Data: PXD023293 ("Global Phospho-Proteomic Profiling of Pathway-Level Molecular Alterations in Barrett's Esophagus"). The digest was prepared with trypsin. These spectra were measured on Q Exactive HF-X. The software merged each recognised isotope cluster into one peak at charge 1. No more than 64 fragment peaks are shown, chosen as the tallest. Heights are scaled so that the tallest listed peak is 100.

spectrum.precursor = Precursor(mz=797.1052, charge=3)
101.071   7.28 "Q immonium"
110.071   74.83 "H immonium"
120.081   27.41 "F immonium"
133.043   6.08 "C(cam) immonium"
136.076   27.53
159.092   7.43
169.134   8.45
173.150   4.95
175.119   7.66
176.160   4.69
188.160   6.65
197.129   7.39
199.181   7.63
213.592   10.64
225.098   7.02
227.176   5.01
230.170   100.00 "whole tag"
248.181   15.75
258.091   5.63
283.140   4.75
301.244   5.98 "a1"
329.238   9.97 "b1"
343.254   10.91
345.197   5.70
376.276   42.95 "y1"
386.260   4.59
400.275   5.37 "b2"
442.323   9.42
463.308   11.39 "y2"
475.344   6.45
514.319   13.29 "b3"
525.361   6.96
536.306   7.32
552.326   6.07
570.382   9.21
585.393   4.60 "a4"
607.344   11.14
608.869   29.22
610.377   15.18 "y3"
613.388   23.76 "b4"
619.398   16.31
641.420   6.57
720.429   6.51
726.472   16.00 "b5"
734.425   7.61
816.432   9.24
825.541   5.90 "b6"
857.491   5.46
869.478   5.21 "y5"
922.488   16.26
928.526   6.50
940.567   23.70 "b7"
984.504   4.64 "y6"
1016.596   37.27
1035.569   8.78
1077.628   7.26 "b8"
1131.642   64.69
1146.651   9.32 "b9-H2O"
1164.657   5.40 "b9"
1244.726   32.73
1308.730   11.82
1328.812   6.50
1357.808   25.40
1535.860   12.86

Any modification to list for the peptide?
Yes, specifically a TMT 6/10/11-plex tag on the N-terminus, carbamidomethylation on C13 and a TMT 6/10/11-plex tag on K17.

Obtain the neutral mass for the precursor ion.
2388.294 Da; that is (m/z − 1.00728) times 3.

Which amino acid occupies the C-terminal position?
Lysine, symbol K.

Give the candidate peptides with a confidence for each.
  (+229.16)-VANVIVDHSLQDC(+57.02)VFSK(+229.16) - 0.99

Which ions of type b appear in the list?
b1, b2, b3, b4, b5, b6, b7, b8 and b9.

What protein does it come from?
MIF4G domain-containing protein (MIF4GD, A9UHW6), residues 37 to 53.

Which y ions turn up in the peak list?
y1, y2, y3, y5 and y6.

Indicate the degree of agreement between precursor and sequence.
Calculated m/z 797.1032 implies an error of +2.5 ppm.